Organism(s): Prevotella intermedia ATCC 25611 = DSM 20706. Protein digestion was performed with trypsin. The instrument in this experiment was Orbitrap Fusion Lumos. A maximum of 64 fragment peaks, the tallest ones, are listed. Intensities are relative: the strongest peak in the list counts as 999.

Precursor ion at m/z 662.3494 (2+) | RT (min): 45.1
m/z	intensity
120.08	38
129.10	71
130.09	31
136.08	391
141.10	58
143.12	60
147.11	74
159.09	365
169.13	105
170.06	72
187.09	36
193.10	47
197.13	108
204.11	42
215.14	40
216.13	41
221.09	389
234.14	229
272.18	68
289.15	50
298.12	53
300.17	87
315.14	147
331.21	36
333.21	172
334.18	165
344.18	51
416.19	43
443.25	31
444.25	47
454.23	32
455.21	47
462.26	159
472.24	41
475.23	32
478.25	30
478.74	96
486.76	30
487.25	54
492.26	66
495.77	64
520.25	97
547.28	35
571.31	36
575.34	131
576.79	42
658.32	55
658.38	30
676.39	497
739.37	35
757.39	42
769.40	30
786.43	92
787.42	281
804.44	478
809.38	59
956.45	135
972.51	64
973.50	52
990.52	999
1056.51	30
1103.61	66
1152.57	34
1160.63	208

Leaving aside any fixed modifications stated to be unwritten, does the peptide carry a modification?
None to report.

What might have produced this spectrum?
  YGIWQTLEVSK, almost certain

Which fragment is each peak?
ion	m/z
y8	990.52
y6	676.39
y7	804.44
immonium Y	136.08
b2	221.09
immonium W	159.09
y7-17	787.42
y2	234.14
y10	1160.63
y3	333.21
b3	334.18
y4	462.26
WQ internal	315.14
y5	575.34
TL-18 internal	197.13
b4	520.25
y7-18	786.43
IW internal	300.17
y1	147.11
y1-18	129.10
IW-28 internal	272.18
a4	492.26
y9	1103.61
y8^2	495.77
y8-18	972.51
y8-17^2	487.25
y8-17	973.50
TLE internal	344.18
y4-18	444.25
a2	193.10
WQT internal	416.19
y2-18	216.13
QTLE internal	472.24
TL internal	215.14
y1-17	130.09
TLEV internal	443.25
y6-18	658.38
y8-18^2	486.76

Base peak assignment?
The peak at m/z 990.52 comes from y8, that is, the last 8 residues (WQTLEVSK), charge 1+.

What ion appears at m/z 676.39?
The ion observed at m/z 676.39 is y6. It represents the last 6 residues (TLEVSK), charge 1+.